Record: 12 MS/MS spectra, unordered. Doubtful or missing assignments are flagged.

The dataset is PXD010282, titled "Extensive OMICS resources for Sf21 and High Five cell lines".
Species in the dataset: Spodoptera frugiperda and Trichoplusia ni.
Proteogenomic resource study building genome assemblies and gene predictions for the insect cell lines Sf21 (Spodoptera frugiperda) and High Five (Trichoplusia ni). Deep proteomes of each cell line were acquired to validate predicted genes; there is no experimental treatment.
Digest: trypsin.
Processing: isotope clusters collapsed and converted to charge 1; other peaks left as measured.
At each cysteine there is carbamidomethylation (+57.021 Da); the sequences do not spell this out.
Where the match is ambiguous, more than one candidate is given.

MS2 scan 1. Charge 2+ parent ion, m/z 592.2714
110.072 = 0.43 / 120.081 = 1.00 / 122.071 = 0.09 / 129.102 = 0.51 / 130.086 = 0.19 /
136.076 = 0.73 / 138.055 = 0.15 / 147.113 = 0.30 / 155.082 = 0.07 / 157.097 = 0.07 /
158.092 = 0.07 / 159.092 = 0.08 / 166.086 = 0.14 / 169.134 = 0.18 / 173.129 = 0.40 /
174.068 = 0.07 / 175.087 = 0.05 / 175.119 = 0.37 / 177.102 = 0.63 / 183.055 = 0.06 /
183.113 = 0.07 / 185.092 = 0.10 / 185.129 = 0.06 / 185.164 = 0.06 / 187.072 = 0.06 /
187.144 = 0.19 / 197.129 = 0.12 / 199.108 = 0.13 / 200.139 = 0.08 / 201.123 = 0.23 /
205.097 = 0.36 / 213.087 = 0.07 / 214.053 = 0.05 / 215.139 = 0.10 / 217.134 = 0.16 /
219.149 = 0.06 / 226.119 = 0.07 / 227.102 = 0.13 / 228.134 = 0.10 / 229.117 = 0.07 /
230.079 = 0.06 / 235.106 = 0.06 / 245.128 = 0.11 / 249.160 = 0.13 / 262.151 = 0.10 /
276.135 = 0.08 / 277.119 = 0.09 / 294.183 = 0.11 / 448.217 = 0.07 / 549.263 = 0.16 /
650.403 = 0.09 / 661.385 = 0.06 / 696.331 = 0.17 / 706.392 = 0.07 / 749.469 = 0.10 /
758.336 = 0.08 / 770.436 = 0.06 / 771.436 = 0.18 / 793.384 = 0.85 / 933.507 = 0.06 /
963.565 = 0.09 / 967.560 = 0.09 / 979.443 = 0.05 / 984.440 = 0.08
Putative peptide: GFADPFTGESR - very high
Modified residues: none; Cleavages seen: 8 of 10
Annotation: 120.081 F immonium, 158.092 y(1)-NH3, 175.119 y(1), 177.102 a(2), 205.097 b(2), 262.151 y(2), 276.135 b(3), 448.217 y(4), 549.263 y(5), 696.331 y(6), 793.384 y(7), 979.443 y(9)

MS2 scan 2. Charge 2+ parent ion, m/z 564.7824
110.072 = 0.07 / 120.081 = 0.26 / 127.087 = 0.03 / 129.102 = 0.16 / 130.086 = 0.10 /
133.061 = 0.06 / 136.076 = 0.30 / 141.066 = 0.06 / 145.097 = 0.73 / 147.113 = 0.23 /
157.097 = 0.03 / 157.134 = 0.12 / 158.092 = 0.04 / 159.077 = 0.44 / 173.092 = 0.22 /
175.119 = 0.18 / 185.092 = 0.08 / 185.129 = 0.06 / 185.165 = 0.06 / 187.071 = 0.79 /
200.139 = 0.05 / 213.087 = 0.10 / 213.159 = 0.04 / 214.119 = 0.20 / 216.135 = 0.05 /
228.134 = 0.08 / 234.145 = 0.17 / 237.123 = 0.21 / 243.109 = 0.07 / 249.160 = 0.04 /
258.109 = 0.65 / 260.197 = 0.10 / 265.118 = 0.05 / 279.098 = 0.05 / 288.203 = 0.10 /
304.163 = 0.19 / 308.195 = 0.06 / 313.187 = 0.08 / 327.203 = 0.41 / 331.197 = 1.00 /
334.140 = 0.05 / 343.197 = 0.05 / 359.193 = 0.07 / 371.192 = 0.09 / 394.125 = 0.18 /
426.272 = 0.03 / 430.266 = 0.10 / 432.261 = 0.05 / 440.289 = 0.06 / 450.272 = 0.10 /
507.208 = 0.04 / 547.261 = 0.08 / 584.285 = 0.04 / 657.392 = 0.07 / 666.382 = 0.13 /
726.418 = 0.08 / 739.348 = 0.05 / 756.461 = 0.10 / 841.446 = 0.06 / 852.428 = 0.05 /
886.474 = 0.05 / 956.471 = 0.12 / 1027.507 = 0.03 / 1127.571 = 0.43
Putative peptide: TADDYLW(+3.99)LK - moderate
Annotation: 129.102 y(1)-H2O, 130.086 y(1)-NH3, 136.076 Y immonium, 145.097 a(2), 147.113 y(1), 173.092 b(2), 260.197 y(2), 394.125 internal DDY, 432.261 y(3)-H2O, 450.272 y(3), 507.208 internal DDYL, 726.418 y(5), 841.446 y(6), 956.471 y(7), 1027.507 y(8)

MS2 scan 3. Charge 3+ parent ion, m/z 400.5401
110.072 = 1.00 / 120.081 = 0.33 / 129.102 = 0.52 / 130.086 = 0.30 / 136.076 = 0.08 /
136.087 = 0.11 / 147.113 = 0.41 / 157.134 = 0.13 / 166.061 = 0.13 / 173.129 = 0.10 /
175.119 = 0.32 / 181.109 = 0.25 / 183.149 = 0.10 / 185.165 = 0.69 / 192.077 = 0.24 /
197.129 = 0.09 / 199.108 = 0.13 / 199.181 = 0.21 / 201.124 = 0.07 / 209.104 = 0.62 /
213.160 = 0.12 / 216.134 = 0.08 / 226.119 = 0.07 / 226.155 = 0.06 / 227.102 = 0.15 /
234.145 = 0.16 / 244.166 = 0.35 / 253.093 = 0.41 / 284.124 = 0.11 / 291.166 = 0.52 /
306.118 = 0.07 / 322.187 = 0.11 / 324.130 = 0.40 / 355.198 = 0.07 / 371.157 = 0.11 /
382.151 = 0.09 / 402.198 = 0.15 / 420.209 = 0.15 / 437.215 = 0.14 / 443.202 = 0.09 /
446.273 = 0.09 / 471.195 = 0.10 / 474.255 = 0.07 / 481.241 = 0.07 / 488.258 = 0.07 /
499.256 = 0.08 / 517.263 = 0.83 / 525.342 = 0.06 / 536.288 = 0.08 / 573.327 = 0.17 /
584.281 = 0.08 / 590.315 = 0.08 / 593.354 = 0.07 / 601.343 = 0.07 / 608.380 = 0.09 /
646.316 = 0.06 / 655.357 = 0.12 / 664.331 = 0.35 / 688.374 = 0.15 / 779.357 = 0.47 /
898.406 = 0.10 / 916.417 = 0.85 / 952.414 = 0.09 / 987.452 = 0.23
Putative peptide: VIAHDFPEGSK - very high
Modified residues: none; Cleavages seen: 9 of 10
Annotation: 110.072 H immonium, 120.081 F immonium, 129.102 y(1)-H2O, 130.086 y(1)-NH3, 147.113 y(1), 181.109 internal AH-CO, 185.165 a(2), 199.108 internal PE-CO, 209.104 internal AH, 213.160 b(2), 216.134 y(2)-H2O, 227.102 internal PE, 234.145 y(2), 253.093 internal HD, 284.124 internal PEG, 291.166 y(3), 322.187 internal IAH, 324.130 internal AHD, 371.157 internal PEGS, 402.198 y(4)-H2O, 420.209 y(4), 437.215 internal IAHD, 471.195 internal AHDF, 499.256 y(5)-H2O, 517.263 y(5), 536.288 b(5), 646.316 y(6)-H2O, 664.331 y(6), 779.357 y(7), 898.406 y(8)-H2O, 916.417 y(8), 987.452 y(9)

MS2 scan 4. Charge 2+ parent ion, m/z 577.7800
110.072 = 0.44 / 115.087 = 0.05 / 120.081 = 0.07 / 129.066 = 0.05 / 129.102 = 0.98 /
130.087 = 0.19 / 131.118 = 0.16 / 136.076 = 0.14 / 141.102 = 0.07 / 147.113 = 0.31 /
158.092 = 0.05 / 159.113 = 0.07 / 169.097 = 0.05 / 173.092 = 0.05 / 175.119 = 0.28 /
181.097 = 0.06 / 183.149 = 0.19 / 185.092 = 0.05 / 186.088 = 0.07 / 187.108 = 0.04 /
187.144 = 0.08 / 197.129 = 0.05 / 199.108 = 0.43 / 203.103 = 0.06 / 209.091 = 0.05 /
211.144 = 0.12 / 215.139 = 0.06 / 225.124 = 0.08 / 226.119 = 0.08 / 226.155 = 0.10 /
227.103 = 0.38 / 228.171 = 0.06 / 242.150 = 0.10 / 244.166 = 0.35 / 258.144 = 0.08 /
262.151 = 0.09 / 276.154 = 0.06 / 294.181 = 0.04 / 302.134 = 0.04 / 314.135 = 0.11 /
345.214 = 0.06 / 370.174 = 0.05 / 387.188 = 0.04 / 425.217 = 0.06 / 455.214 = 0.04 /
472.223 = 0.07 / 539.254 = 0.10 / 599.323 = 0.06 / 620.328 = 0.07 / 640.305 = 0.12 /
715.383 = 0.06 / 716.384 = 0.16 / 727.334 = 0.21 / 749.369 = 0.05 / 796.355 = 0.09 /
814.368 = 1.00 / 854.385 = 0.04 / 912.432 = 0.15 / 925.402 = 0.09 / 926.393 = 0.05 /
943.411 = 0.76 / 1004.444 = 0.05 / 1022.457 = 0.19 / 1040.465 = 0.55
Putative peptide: LPESSTNYSR as its M+1 isotope - very high
Modified residues: none; Cleavages seen: 9 of 9
Annotation: 136.076 Y immonium, 158.092 y(1)-NH3, 175.119 y(1), 183.149 a(2), 199.108 internal PE-CO, 209.091 internal PE-H2O, 211.144 b(2), 227.103 internal PE, 262.151 y(2), 314.135 internal PES, 425.217 y(3), 539.254 y(4), 640.305 y(5), 727.334 y(6), 796.355 y(7)-H2O, 814.368 y(7), 925.402 y(8)-H2O, 926.393 y(8)-NH3, 943.411 y(8), 1022.457 y(9)-H2O, 1040.465 y(9)

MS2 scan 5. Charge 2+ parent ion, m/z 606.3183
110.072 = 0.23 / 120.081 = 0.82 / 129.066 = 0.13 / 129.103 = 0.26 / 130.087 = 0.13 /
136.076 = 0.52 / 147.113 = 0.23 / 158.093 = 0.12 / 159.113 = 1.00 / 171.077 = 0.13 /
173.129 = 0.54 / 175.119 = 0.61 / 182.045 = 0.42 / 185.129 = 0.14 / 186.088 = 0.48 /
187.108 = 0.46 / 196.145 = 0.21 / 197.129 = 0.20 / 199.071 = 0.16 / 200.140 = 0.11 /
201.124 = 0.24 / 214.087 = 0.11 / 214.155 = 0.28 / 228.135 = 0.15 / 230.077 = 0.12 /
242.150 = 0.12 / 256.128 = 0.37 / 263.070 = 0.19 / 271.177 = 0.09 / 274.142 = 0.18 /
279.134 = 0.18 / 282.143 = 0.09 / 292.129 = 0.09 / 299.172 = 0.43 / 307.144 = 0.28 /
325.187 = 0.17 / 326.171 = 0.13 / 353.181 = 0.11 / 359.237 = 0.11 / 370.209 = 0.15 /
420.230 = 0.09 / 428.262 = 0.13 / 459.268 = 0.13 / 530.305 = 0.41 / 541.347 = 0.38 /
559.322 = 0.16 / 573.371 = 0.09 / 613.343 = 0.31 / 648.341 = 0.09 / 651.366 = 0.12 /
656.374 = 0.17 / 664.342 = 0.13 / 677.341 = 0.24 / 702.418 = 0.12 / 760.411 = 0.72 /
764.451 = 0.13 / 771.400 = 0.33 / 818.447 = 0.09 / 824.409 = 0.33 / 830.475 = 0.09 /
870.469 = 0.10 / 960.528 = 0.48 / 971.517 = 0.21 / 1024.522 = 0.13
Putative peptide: SVSLFM(+15.99)AANVR as its M+1 isotope - very high
Modified residues: oxidation on M6; Cleavages seen: 7 of 10
Annotation: 120.081 F immonium, 158.093 y(1)-NH3, 159.113 a(2), 175.119 y(1), 187.108 b(2), 256.128 b(3)-H2O, 274.142 b(3), 459.268 y(4), 530.305 y(5), 613.343 y(6)-CH4SO, 677.341 y(6), 760.411 y(7)-CH4SO, 824.409 y(7), 960.528 y(9)-CH4SO, 1024.522 y(9)

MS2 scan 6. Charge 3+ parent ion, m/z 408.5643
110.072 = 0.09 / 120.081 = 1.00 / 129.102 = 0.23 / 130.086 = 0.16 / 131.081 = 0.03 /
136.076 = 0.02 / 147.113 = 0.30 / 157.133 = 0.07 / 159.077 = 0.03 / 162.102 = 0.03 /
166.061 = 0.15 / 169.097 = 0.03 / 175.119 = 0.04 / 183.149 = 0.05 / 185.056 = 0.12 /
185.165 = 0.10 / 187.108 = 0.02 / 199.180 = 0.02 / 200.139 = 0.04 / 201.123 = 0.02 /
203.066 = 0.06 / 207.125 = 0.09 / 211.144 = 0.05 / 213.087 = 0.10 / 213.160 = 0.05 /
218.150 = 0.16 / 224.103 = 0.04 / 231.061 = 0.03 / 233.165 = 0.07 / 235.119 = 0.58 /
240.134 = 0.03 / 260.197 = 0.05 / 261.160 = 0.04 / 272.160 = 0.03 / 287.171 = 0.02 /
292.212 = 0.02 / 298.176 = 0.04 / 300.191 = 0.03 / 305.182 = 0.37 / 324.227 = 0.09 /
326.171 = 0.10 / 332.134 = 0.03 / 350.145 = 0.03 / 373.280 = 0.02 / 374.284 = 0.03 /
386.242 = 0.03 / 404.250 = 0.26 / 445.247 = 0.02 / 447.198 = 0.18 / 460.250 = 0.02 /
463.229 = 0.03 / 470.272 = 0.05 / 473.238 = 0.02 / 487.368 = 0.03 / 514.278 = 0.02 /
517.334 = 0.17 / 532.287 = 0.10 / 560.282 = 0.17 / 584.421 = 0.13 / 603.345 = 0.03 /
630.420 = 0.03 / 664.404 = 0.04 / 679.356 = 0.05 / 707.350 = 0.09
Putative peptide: PHPDIFLVSAK - very high
Modified residues: none; Cleavages seen: 9 of 10; Source protein: pseudouridine 5'-phosphatase (LOC118277999, A0A2H1WMW9); Residues: 150-160
Annotation: 110.072 H immonium, 120.081 F immonium, 129.102 y(1)-H2O, 130.086 y(1)-NH3, 131.081 internal SA-CO, 147.113 y(1), 159.077 internal SA, 169.097 internal VS-H2O, 185.165 internal LV-CO, 187.108 internal VS, 200.139 y(2)-H2O, 201.123 y(2)-NH3, 207.125 a(2), 213.087 internal PD, 213.160 internal LV, 218.150 y(2), 224.103 b(4)²⁺, 233.165 internal IF-CO, 235.119 b(2), 261.160 internal IF, 287.171 y(3)-H2O, 298.176 y(8)³⁺, 300.191 internal LVS, 305.182 y(3), 326.171 internal PDI, 350.145 internal HPD, 386.242 y(4)-H2O, 404.250 y(4), 447.198 b(4), 460.250 b(8)²⁺, 463.229 internal HPDI, 473.238 internal PDIF, 517.334 y(5), 532.287 a(5), 560.282 b(5), 664.404 y(6), 679.356 a(6), 707.350 b(6)

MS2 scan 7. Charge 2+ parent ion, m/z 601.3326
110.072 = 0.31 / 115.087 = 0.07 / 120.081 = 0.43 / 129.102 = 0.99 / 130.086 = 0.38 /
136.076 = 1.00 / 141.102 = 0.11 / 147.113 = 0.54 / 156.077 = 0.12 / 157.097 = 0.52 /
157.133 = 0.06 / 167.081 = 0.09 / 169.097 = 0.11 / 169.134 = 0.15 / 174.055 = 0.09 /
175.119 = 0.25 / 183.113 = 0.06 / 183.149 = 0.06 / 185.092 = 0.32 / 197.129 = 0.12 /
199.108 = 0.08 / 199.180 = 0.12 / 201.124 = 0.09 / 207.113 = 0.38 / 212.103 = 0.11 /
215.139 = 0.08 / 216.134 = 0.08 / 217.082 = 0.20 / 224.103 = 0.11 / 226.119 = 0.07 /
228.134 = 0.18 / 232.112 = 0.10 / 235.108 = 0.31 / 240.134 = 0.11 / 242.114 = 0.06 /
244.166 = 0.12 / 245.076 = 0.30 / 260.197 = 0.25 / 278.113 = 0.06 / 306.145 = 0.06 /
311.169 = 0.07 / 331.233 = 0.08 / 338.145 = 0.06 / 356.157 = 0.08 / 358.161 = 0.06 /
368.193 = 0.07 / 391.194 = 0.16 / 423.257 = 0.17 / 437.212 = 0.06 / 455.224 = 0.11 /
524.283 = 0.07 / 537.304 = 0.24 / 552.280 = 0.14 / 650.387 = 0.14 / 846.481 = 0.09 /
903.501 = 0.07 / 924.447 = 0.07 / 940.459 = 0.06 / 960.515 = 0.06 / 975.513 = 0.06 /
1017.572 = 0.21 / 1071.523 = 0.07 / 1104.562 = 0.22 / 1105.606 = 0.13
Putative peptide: PSGGGPVINYLK - very high
Modified residues: none; Cleavages seen: 8 of 11
Annotation: 129.102 y(1)-H2O, 130.086 y(1)-NH3, 136.076 Y immonium, 147.113 y(1), 157.097 a(2), 167.081 b(2)-H2O, 185.092 b(2), 212.103 internal GGP, 224.103 b(3)-H2O, 242.114 b(3), 260.197 y(2), 311.169 internal GGPV, 338.145 b(5)-H2O, 356.157 b(5), 423.257 y(3), 524.283 a(7), 537.304 y(4), 552.280 b(7), 650.387 y(5), 1017.572 y(10)

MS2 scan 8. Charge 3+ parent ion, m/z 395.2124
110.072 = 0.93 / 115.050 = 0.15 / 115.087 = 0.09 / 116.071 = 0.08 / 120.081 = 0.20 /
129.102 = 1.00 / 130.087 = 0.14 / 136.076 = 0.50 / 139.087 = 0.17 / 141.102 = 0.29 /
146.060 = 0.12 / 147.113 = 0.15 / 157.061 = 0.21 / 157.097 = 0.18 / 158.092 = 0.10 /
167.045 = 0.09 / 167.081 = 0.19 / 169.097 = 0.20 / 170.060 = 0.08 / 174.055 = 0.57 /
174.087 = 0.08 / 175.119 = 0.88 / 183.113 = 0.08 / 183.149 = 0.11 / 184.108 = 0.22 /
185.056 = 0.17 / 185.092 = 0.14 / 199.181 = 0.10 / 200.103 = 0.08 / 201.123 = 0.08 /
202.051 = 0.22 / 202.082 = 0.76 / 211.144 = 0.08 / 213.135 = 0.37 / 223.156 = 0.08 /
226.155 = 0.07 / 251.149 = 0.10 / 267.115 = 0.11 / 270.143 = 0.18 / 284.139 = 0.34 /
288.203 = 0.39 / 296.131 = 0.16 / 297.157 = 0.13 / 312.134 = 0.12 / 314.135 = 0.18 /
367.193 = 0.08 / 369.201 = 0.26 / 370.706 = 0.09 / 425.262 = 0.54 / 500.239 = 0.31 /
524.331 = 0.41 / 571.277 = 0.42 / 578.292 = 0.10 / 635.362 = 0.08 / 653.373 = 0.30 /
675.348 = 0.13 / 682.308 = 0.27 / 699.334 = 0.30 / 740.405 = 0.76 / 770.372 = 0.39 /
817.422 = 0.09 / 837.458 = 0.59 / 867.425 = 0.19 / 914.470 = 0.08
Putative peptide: LCEKEVHIR - very high
Modified residues: only the fixed ones; Cleavages seen: 5 of 8
Annotation: 110.072 H immonium, 158.092 y(1)-NH3, 175.119 y(1), 213.135 y(3)²⁺, 288.203 y(2), 425.262 y(3), 524.331 y(4), 635.362 y(5)-H2O, 653.373 y(5)

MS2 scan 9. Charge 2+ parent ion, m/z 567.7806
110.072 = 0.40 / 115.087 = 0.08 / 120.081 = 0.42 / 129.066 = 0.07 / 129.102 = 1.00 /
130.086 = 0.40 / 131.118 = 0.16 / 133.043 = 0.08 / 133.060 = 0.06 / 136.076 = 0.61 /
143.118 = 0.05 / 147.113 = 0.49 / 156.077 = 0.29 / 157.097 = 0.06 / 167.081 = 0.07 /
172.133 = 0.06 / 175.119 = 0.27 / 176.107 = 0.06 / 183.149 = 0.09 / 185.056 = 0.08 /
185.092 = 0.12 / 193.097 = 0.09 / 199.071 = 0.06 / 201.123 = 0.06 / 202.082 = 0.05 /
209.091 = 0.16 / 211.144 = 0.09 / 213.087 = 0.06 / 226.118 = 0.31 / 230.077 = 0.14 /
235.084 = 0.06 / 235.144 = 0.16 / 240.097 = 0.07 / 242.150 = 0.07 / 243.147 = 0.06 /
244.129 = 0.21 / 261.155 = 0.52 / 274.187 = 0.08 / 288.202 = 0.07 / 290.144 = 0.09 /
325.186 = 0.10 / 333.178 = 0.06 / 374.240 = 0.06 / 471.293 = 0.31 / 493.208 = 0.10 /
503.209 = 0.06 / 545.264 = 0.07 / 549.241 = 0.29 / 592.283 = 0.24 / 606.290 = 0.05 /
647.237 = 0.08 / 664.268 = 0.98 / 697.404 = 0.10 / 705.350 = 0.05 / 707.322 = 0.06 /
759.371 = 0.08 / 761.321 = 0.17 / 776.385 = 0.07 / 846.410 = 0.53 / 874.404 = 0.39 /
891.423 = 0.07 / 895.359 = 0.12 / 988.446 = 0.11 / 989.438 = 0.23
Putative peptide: N(+0.98)NYRDPLNK - high; alternatively NN(+0.98)YRDPLNK - very low
Modified residues: deamidation on N1; Cleavages seen: 6 of 8
Annotation for the leading candidate: 129.102 y(1)-H2O, 130.086 y(1)-NH3, 136.076 Y immonium, 147.113 y(1), 183.149 internal PL-CO, 185.092 internal DP-CO, 202.082 a(2), 211.144 internal PL, 213.087 internal DP, 230.077 b(2), 243.147 y(2)-H2O, 244.129 y(2)-NH3, 261.155 y(2), 325.186 internal PLN, 374.240 y(3), 471.293 y(4), 549.241 b(4), 647.237 b(5)-NH3, 664.268 b(5), 761.321 b(6), 846.410 a(7), 874.404 b(7), 988.446 b(8)

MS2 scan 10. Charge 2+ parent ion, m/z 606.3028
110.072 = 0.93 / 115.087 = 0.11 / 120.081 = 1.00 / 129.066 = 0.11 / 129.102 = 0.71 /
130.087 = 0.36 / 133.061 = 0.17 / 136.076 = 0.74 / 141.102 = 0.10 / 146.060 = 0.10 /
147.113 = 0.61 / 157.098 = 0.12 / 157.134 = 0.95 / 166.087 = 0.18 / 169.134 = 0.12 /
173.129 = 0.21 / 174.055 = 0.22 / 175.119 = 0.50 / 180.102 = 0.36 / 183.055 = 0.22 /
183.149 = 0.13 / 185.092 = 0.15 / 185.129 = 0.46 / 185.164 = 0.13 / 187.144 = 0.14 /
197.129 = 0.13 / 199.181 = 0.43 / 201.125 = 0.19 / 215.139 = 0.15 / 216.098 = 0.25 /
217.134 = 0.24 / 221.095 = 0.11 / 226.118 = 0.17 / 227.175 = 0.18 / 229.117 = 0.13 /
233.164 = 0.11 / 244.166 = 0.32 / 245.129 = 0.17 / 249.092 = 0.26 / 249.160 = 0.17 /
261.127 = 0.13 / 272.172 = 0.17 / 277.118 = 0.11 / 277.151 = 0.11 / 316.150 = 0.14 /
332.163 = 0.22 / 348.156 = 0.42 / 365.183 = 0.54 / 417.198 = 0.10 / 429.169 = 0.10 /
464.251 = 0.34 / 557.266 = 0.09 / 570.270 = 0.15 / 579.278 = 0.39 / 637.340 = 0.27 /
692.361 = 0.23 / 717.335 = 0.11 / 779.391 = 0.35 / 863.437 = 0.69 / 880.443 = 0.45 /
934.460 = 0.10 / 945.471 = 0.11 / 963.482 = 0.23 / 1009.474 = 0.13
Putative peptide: ALM(+15.99)TSLDVW(+31.99)K - high
Modified residues: oxidation on M3 and dioxidation on W9; Cleavages seen: 8 of 9
Annotation: 129.102 y(1)-H2O, 130.087 y(1)-NH3, 147.113 y(1), 157.134 a(2), 185.129 b(2), 316.150 internal SLD, 332.163 b(3), 348.156 y(2)-NH3, 365.183 y(2), 417.198 internal TSLD, 464.251 y(3), 579.278 y(4), 692.361 y(5), 779.391 y(6), 880.443 y(7), 963.482 y(8)-CH4SO, 1009.474 y(8)-H2O

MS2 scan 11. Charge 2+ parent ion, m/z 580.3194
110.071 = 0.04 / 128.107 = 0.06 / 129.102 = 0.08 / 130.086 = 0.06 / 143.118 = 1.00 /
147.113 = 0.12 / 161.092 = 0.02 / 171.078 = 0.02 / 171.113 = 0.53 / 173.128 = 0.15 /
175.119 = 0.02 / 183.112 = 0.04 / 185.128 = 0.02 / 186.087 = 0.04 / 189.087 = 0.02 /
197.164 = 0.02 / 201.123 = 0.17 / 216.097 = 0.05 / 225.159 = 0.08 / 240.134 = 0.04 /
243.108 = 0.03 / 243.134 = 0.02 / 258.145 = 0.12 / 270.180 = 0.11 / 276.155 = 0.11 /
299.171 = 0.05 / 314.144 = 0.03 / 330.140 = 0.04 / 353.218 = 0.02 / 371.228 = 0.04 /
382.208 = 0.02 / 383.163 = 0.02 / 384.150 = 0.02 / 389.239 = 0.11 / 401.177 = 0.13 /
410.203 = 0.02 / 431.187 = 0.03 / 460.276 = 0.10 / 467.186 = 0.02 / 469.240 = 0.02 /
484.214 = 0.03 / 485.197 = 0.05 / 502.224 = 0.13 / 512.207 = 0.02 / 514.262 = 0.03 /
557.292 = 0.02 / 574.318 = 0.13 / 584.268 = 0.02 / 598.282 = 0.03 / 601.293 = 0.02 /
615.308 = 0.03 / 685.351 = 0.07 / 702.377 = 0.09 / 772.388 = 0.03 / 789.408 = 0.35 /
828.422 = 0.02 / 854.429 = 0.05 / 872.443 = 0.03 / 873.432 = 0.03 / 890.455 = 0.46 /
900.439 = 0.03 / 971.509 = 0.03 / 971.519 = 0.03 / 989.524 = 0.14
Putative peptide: GIVTSQNAIEK - very high
Modified residues: none; Cleavages seen: 9 of 10
Annotation: 129.102 y(1)-H2O, 130.086 y(1)-NH3, 143.118 a(2), 147.113 y(1), 161.092 internal TS-CO, 171.078 internal TS-H2O, 171.113 b(2), 173.128 internal VT-CO, 183.112 internal VT-H2O, 185.128 internal AI, 186.087 internal NA, 189.087 internal TS, 201.123 internal VT, 216.097 internal SQ, 243.108 internal QN, 243.134 internal IE, 258.145 y(2)-H2O, 270.180 b(3), 276.155 y(2), 299.171 internal NAI, 314.144 internal QNA, 330.140 internal SQN, 353.218 b(4)-H2O, 371.228 b(4), 389.239 y(3), 401.177 internal SQNA, 431.187 internal TSQN, 460.276 y(4), 557.292 y(5)-NH3, 574.318 y(5), 685.351 y(6)-NH3, 702.377 y(6), 772.388 y(7)-NH3, 789.408 y(7), 872.443 y(8)-H2O, 873.432 y(8)-NH3, 890.455 y(8), 971.519 y(9)-H2O, 989.524 y(9)

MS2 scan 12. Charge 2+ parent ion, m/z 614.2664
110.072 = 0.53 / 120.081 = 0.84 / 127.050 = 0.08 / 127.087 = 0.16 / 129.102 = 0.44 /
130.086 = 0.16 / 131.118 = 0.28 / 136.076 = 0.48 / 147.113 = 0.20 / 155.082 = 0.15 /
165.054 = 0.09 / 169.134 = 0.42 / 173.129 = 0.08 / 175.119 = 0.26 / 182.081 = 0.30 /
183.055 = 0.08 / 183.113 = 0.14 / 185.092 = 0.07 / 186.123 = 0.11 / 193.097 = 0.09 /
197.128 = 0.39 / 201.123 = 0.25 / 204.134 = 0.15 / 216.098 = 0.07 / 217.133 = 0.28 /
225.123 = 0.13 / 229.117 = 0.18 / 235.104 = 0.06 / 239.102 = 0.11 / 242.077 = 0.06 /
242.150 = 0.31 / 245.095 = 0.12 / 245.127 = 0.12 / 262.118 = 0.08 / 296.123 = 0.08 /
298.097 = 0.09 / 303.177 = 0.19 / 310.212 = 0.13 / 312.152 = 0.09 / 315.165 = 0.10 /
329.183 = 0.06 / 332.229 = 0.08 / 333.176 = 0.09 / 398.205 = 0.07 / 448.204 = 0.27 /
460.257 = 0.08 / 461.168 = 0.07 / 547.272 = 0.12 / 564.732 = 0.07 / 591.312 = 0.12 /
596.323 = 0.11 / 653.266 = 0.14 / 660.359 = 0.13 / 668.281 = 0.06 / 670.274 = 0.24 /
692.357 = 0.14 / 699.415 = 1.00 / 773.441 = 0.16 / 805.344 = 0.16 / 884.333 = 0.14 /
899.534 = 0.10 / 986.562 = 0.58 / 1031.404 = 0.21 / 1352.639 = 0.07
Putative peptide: VPFACHGYGGY - high
Modified residues: only the fixed ones; Cleavages seen: 7 of 10; Source protein: Proteasome subunit beta (LOC118281880, A0A2H1VJ26); Residues: 132-142
Annotation: 110.072 H immonium, 120.081 F immonium, 136.076 Y immonium, 169.134 a(2), 182.081 y(1), 197.128 b(2), 239.102 y(2), 296.123 y(3), 564.732 y(10)²⁺, 653.266 y(6), 670.274 internal PFACHG, 884.333 y(8), 1031.404 y(9)